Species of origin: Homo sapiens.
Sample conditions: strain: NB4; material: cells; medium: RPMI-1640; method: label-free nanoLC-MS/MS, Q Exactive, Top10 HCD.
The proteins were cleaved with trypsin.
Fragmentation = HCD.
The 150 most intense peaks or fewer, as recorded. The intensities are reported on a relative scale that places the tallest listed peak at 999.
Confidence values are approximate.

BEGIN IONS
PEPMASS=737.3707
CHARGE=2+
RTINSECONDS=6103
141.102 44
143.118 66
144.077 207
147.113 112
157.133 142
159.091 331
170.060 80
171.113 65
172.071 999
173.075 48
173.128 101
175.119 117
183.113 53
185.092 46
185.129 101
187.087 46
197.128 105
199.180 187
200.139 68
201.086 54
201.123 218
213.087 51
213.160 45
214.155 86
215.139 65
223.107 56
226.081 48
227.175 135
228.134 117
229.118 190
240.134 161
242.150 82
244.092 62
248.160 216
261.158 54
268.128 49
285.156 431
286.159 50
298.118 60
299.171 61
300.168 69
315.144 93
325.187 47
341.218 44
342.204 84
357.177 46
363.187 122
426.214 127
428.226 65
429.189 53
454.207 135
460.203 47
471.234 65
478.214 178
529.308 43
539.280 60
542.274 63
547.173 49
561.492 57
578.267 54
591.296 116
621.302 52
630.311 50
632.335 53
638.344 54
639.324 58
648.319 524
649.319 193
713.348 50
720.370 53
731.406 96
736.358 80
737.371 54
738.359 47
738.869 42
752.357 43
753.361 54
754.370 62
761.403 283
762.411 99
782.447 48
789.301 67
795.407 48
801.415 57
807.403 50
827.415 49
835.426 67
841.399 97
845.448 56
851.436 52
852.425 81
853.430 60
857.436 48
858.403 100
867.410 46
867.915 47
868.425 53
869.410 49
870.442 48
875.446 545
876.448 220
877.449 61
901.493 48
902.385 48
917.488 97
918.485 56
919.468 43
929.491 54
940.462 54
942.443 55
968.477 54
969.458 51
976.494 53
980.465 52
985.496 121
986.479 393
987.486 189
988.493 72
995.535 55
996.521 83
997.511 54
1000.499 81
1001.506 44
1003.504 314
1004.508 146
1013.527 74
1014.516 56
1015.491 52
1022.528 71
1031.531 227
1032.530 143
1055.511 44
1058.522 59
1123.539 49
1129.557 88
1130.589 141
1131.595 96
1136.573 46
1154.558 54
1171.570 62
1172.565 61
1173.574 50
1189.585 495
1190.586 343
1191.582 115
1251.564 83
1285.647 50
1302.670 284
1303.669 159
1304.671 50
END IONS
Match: [+43.0058]-QIWQNLGLDDTK
Conf.: very strong
Mods: carbamylation on the N-terminus | Matched intensity: 58% | Bonds covered: 11 of 11 | Organism: Homo sapiens | Precursor neutral mass: 1472.727 Da | Order not fixed by the main ion series: none
Identified fragments:
- internal-LG-28, 143.118
- a1, 144.077
- y1, 147.113
- imm. W, 159.091
- internal-LG, 171.113
- b1, 172.071
- b1 13C, 173.075
- internal-NL-28, 200.139
- internal-LD-28, 201.123
- internal-NL, 228.134
- internal-LD, 229.118
- y2, 248.160
- b2-17, 268.128
- b2, 285.156
- b2 13C, 286.159
- internal-IW, 300.168
- internal-WQ, 315.144
- y3, 363.187
- internal-IWQ, 428.226
- internal-WQN, 429.189
- b3-17, 454.207
- y4-18, 460.203
- b3, 471.234
- y4, 478.214
- internal-IWQN, 542.274
- y5, 591.296
- y6-18, 630.311
- y6, 648.319
- y6 13C, 649.319
- p(2+), 737.371
- y7, 761.403
- y7 13C, 762.411
- y8-18, 857.436
- y8, 875.446
- y8 13C, 876.448
- y8 13C2, 877.449
- y9-18, 985.496
- y9-17, 986.479
- y9-17 13C, 987.486
- y9-17 13C2, 988.493
- b8, 996.521
- y9, 1003.504
- y9 13C, 1004.508
- y10-18, 1171.570
- y10-18 13C, 1172.565
- y10-18 13C2, 1173.574
- y10, 1189.585
- y10 13C, 1190.586
- y10 13C2, 1191.582
- y11-17, 1285.647
- y11, 1302.670
- y11 13C, 1303.669
- y11 13C2, 1304.671